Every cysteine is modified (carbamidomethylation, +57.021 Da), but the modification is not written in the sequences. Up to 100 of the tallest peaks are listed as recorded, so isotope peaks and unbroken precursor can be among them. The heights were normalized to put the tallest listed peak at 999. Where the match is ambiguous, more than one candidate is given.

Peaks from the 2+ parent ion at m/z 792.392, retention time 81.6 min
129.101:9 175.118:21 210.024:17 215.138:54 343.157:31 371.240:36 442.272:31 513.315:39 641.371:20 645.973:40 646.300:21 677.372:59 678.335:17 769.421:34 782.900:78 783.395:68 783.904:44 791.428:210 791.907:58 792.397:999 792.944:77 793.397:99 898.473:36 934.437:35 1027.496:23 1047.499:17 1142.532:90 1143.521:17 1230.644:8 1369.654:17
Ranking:
#1 VDGGLDEEQQAARPV [highly likely]
Modifications: none | Calculated mass: 1582.7587 Da | Matched intensity: 18% | Bonds covered: 9 of 14 | From protein: Uncharacterized protein (PP_4406, Q88EP7) | Residues: 161-175 | Taxon: Pseudomonas putida | Order not fixed by the main ion series: V1-L5, P14-V15
Labelled peaks: 215.138 y2 | 343.157 int DGGL | 371.240 y3 | 442.272 y4 | 513.315 y5 | 641.371 y6 | 769.421 y7 | 898.473 y8 | 1027.496 y9 | 1142.532 y10 | 1369.654 b13

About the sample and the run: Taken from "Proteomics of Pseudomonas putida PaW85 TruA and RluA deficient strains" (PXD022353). Sample origin: Pseudomonas putida KT2440. Recorded for this sample: strain: PaW85 (KT2440 isogenic); material: whole cells; genotype: rluA deletion; medium: M9 glucose + casamino acids; time: mid-log phase. Digested with trypsin. Measurements were performed with LTQ Orbitrap XL as the instrument.